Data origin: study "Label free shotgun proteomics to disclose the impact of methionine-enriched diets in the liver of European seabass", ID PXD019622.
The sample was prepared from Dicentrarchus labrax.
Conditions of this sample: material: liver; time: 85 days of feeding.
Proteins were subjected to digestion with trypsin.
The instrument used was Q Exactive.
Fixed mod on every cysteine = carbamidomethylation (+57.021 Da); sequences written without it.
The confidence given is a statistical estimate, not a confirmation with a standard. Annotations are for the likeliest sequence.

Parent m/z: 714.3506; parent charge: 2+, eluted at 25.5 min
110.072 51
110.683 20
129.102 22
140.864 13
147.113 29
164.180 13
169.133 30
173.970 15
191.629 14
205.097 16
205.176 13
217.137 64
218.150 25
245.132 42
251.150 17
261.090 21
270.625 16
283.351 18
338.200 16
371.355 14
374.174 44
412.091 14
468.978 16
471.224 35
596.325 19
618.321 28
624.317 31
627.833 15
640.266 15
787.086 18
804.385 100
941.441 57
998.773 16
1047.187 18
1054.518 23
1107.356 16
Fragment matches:
110.07  imm. H
129.10  y1-H2O+
147.11  y1+
217.14  a2+
218.15  y2+
245.13  b2+
251.15  internal LH
261.09  internal ME
374.17  b3+
471.22  y11++
596.33  a5+
618.32  y8+
624.32  b5+
804.39  y10+
941.44  y11+
1054.52  y12+
Possible peptides:
#1 LMELHGEGGAGSAAK: 0.99
Molecular formula: C59H98N18O21S; Calculated mass: 1426.6875 Da; Explained intensity: 65%; Cleavages seen: 7 of 14; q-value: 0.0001; Protein: Small ribosomal subunit protein eS1 (RPS3A, A0A8C4I3I6)